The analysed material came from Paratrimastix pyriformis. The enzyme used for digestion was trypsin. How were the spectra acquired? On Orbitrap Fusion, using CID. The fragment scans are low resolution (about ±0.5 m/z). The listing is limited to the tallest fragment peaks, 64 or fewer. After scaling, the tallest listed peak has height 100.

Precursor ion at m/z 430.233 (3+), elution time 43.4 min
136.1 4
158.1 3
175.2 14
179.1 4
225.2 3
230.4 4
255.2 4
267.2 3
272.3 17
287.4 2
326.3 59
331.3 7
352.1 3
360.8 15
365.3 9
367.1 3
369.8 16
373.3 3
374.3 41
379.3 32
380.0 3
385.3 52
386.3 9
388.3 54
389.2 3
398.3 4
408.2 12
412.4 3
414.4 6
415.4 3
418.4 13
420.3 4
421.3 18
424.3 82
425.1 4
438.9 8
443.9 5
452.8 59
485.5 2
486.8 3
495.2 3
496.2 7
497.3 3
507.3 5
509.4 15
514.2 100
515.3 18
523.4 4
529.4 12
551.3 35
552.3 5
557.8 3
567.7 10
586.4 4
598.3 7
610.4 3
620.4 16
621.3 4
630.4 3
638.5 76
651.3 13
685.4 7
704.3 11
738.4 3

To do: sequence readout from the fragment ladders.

In neutral form, the 3+ precursor at m/z 430.233 has a mass of 1287.677 Da.

With water plus a proton (19.018) as the starting point, the y ladder from the C-terminus reads:
y1 175.2: +156.2 = R
y2 272.3: +97.1 = P
y3 385.3: +113.0 = L/I
y4 514.2: +128.9 = E
y5 651.3: +137.1 = H
y6 738.4: +87.1 = S
Going from the last y ion to the whole peptide (MH+): 550.3 = a gap, not read here

In the b series, reading runs from the N-terminus and begins at a proton (1.007):
b 551.3: +550.3 = a gap, not read here
b 638.5: +87.2 = S

These singly charged ions give only part of the sequence: (550.3 Da)SHELPR. L stands for leucine or isoleucine, which have the same mass.

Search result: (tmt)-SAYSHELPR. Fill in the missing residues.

(tmt)-SAY weighs 550.295, for the gap of 550.3.
The whole peptide comes to 1287.677 Da, against 1287.677 measured.

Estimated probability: 99%
Assigned peaks: 136.1 Y immonium | 175.2 y1 | 272.3 y2 | 326.3 y5 2+ | 360.8 y6-H2O 2+ | 369.8 y6 2+ | 379.3 b5-H2O 2+ | 385.3 y3 | 386.3 y3 13C | 388.3 b2 or b5 2+ | 424.3 p-H2O 3+ | 452.8 b6 2+ | 486.8 y8 2+ | 509.4 b7 2+ | 514.2 y4 | 515.3 y4 13C | 523.4 a3 | 551.3 b3 | 552.3 b3 13C | 557.8 b8 2+ | 620.4 b4-H2O | 621.3 b4-H2O 13C | 638.5 b4 | 651.3 y5 | 738.4 y6